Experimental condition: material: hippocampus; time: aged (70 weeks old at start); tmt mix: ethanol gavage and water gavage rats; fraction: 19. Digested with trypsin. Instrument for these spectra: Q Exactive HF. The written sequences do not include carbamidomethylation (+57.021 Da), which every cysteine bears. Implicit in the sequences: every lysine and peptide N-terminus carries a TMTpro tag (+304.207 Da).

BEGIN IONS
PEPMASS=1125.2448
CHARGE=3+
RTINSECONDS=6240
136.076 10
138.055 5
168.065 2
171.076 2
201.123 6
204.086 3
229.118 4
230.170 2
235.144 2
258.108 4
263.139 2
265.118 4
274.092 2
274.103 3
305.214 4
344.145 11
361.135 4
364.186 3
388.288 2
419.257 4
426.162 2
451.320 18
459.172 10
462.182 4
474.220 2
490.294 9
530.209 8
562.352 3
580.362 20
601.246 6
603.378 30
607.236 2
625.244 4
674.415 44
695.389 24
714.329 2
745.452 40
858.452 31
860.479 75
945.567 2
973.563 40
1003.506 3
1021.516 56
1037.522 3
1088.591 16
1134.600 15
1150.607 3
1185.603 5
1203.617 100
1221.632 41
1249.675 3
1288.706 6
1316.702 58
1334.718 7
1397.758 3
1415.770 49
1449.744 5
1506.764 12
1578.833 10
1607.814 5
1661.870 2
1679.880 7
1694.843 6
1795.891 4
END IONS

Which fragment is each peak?
451.320	y1+ +K
580.362	y2+ +E
695.389	y3+ +D
858.452	y4+ +Y
1021.516	y5+ +Y
1134.600	y6+ +I
1221.632	y7+ +S
1334.718	y8+ +I
1449.744	y9+ +D
1506.764	y10+ +G
1607.814	y11+ +T
1694.843	y12+ +S
1795.891	y13+ +T
419.257	b1+ +N
490.294	b2+ +A
603.378	b3+ +L
674.415	b4+ +A
745.452	b5+ +A
860.479	b6+ +D
973.563	b7+ +I
1088.591	b8+ +D
1203.617	b9+ +D
1316.702	b10+ +I
1415.770	b11+ +V
1578.833	b12+ +Y
1679.880	b13+ +T
562.352	y2-H2O+
1003.506	y5-H2O+
1185.603	b9-H2O+
1397.758	b11-H2O+
1661.870	b13-H2O+
945.567	a7+
1288.706	a10+
201.123	internal IS
229.118	internal DI
235.144	internal VY-CO
258.108	internal AAD
263.139	internal VY
265.118	internal YT
274.103	internal TGD
344.145	internal DID
361.135	internal STGD
364.186	internal VYT
459.172	internal DIDD
136.076	imm. Y
305.214	tag ion

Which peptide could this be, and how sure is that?
1) NALAADIDDIVYTSTGDISIYYDEK (confidence 0.99)

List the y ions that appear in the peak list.
y1, y2, y3, y4, y5, y6, y7, y8, y9, y10, y11, y12 and y13.

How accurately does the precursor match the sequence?
Since the calculated m/z is 1125.2443, the error works out to +0.5 ppm.

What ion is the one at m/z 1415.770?
The peak at m/z 1415.770 is assigned to b11+, which represents the first 11 residues (NALAADIDDIV), charge 1+.